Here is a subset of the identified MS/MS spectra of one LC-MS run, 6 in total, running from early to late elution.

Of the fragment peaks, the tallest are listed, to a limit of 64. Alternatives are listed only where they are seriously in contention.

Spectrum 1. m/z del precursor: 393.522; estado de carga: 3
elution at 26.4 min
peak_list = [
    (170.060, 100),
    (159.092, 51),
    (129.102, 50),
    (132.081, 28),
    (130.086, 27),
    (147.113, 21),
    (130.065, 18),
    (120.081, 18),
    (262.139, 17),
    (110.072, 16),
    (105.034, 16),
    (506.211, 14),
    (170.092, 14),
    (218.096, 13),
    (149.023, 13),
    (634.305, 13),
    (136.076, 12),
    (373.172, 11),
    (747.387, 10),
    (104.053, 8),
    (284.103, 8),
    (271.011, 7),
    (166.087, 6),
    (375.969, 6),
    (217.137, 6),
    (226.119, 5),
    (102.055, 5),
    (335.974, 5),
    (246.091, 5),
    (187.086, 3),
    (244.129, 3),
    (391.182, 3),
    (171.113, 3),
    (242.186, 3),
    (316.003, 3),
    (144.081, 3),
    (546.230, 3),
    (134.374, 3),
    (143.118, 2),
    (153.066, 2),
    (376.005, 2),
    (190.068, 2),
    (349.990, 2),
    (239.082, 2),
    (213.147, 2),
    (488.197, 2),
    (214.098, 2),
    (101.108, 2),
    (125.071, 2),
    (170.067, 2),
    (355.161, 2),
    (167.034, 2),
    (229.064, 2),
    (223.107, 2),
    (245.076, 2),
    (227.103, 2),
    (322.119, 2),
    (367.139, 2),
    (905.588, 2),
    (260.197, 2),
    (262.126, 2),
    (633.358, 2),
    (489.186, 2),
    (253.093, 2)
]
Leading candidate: WNMLKDEDK (near certain)
Annotation: 101.108 -> imm. K, 102.055 -> imm. E, 104.053 -> imm. M, 129.102 -> y1-18, 130.086 -> y1-17, 147.113 -> y1, 159.092 -> imm. W, 187.086 -> y3-18^2, 244.129 -> y2-18, 262.139 -> y2, 284.103 -> b2-17, 373.172 -> y3-18, 391.182 -> y3, 488.197 -> y4-18, 489.186 -> y4-17, 506.211 -> y4, 634.305 -> y5, 747.387 -> y6

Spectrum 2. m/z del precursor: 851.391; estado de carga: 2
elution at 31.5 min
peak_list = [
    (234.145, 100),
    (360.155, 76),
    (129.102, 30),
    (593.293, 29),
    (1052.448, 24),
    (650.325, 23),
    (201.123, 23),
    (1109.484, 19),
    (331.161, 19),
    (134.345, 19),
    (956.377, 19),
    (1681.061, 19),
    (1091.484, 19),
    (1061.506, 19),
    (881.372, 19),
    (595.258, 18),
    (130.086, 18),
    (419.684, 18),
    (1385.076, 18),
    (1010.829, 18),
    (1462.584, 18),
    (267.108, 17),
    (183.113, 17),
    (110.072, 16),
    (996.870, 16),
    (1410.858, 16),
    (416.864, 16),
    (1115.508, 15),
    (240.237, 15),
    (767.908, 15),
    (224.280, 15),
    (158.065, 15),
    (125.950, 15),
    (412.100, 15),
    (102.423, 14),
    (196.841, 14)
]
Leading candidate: EVNGIHEESNPFDSK (very likely)
Annotation: 110.072 -> imm. H, 129.102 -> y1-18, 130.086 -> y1-17, 201.123 -> a2, 234.145 -> y2, 331.161 -> y3-18, 360.155 -> internal PFD, 593.293 -> y5, 595.258 -> y10^2, 650.325 -> b6, 1052.448 -> y9, 1091.484 -> b10-18, 1109.484 -> b10

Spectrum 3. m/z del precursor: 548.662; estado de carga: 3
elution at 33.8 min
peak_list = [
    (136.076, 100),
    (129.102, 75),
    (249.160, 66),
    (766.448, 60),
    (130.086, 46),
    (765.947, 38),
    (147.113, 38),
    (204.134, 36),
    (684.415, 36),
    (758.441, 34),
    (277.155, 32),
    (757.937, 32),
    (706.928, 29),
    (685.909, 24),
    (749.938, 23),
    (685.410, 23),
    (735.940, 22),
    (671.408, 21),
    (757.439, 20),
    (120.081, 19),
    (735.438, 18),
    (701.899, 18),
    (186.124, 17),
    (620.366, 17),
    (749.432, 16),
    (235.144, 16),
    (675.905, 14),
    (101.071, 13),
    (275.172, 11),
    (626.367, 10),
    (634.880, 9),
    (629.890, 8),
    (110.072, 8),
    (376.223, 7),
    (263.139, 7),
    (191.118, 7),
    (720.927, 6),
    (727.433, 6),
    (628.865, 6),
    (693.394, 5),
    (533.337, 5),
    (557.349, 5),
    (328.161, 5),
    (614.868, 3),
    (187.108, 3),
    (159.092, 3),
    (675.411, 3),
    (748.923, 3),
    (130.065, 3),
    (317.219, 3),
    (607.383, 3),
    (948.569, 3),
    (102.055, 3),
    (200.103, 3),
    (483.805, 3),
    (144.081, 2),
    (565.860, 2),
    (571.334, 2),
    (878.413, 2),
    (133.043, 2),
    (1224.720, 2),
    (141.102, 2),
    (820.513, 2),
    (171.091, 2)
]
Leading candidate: IYVLLRRQAQQAGK (near certain)
Annotation: 101.071 -> imm. Q, 129.102 -> y1-18, 130.086 -> y1-17, 136.076 -> imm. Y, 147.113 -> y1, 186.124 -> y2-18, 187.108 -> y2-17, 200.103 -> internal QA, 204.134 -> y2, 235.144 -> internal YV-28, 249.160 -> a2, 263.139 -> internal YV, 275.172 -> y3, 277.155 -> b2, 328.161 -> internal QAQ, 376.223 -> b3, 557.349 -> b9^2, 626.367 -> y11-17^2, 634.880 -> y11^2, 675.905 -> y12-17^2, 684.415 -> y12^2, 685.410 -> b11^2, 685.909 -> b11^2 M+1, 720.927 -> b12^2, 749.432 -> b13^2, 749.938 -> b13^2 M+1, 757.439 -> y13-17^2, 757.937 -> y13-17^2 M+1, 758.441 -> y13-17^2 M+2, 765.947 -> y13^2, 766.448 -> y13^2 M+1, 1224.720 -> b10-17

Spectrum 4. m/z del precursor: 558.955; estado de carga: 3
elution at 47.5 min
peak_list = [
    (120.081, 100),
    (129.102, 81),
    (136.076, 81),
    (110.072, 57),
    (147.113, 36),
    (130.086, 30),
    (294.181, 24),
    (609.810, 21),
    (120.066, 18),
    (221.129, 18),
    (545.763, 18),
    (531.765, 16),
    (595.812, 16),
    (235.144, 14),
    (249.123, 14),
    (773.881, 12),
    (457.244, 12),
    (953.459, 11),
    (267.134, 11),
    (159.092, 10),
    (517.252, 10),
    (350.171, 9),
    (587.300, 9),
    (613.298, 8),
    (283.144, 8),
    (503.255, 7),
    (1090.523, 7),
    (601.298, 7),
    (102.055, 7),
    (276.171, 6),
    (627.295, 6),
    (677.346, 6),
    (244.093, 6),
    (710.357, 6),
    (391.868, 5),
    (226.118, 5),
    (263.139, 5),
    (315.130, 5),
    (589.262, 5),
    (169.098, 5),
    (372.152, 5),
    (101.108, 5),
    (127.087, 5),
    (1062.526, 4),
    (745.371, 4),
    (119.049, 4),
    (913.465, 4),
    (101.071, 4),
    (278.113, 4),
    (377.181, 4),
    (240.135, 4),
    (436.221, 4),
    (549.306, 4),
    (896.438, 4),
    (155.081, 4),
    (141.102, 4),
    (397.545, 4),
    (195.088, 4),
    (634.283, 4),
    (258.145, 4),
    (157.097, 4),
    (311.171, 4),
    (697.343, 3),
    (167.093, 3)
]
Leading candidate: KGPQGVRDWGHYFK (very likely)
Annotation: 101.071 -> imm. Q, 101.108 -> a1, 110.072 -> imm. H, 120.081 -> imm. F, 127.087 -> internal GP-28, 129.102 -> y1-18, 130.086 -> y1-17, 136.076 -> imm. Y, 147.113 -> y1, 155.081 -> internal GP, 157.097 -> internal GV, 159.092 -> imm. W, 167.093 -> internal GH-28, 169.098 -> b2-17, 195.088 -> internal GH, 226.118 -> b5-17^2, 276.171 -> y2-18, 294.181 -> y2, 457.244 -> y3, 545.763 -> y8-18^2, 601.298 -> b11-17^2, 609.810 -> b11^2, 745.371 -> y12^2, 773.881 -> y13^2, 1090.523 -> y8-18

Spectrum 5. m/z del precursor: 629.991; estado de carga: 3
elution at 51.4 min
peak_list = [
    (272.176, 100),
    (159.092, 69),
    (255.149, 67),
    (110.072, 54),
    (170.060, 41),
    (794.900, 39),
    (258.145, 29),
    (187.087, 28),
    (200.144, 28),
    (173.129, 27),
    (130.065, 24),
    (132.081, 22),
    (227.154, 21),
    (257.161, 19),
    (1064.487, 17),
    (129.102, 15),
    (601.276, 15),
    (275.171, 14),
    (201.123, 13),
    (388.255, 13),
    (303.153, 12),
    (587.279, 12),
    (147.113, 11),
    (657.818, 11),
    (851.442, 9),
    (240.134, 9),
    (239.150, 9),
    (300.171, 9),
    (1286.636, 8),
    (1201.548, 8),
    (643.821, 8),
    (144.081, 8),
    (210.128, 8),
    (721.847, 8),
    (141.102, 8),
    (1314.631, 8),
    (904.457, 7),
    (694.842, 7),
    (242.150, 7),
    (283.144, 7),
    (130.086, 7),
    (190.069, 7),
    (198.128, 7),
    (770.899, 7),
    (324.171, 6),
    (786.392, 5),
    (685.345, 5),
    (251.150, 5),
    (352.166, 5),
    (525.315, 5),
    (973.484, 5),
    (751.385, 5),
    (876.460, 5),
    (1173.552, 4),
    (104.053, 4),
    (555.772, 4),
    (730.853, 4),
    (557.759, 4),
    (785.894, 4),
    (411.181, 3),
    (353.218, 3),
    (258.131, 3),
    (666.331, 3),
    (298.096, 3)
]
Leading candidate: WISIMTERSVC[Carbamidomethyl]HLQK (near certain)
Annotation: 104.053 -> imm. M, 110.072 -> imm. H, 129.102 -> y1-18, 130.086 -> y1-17, 147.113 -> y1, 159.092 -> imm. W, 173.129 -> internal IS-28, 201.123 -> internal IS, 242.150 -> internal LQ, 251.150 -> internal HL, 257.161 -> y2-18, 258.145 -> y2-17, 272.176 -> a2, 275.171 -> y2, 298.096 -> internal C[Carbamidomethyl]H, 300.171 -> b2, 388.255 -> y3, 411.181 -> internal C[Carbamidomethyl]HL, 525.315 -> y4, 685.345 -> y5, 694.842 -> y11^2, 751.385 -> y12^2, 785.894 -> y13-18^2, 786.392 -> y13-17^2, 794.900 -> y13^2, 851.442 -> y14^2

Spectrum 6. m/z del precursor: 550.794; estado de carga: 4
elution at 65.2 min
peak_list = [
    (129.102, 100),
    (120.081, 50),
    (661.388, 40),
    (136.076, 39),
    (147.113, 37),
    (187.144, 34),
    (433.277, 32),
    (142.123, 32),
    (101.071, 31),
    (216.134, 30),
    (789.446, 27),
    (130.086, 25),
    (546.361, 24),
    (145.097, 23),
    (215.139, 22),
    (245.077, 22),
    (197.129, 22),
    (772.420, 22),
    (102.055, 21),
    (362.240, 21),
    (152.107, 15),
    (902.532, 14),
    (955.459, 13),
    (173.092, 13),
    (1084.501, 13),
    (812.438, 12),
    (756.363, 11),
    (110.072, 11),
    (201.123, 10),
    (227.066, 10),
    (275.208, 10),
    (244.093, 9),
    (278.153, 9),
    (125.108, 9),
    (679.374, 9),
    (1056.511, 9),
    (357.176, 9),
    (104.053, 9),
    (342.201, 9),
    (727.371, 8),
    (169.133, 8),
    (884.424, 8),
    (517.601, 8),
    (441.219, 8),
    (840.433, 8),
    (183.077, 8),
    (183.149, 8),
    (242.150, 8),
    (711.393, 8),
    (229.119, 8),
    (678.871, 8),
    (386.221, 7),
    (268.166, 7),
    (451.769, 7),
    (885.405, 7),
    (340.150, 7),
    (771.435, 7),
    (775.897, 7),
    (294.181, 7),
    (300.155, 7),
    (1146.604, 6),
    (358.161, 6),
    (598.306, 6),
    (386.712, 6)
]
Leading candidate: LTAQNRQLEDELQDLASKK (near certain)
Annotation: 101.071 -> imm. Q, 102.055 -> imm. E, 129.102 -> y1-18, 130.086 -> y1-17, 145.097 -> y4^3, 147.113 -> y1, 187.144 -> a2, 197.129 -> b2-18, 215.139 -> b2, 268.166 -> b3-18, 275.208 -> y2, 300.155 -> internal DLA, 340.150 -> internal LED-18, 357.176 -> internal LQD, 358.161 -> internal LED, 362.240 -> y3, 386.221 -> y7-18^2, 386.712 -> y7-17^2, 433.277 -> y4, 451.769 -> y8^2, 546.361 -> y5, 661.388 -> y6, 771.435 -> y7-18, 772.420 -> y7-17, 789.446 -> y7, 812.438 -> b7, 902.532 -> y8, 1146.604 -> y10

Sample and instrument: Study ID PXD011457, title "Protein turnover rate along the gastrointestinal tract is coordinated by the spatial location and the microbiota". Taxonomy: Mus musculus. Sample details: fraction: SAX fraction pH 3. Protease: trypsin. The spectra were recorded with HCD fragmentation.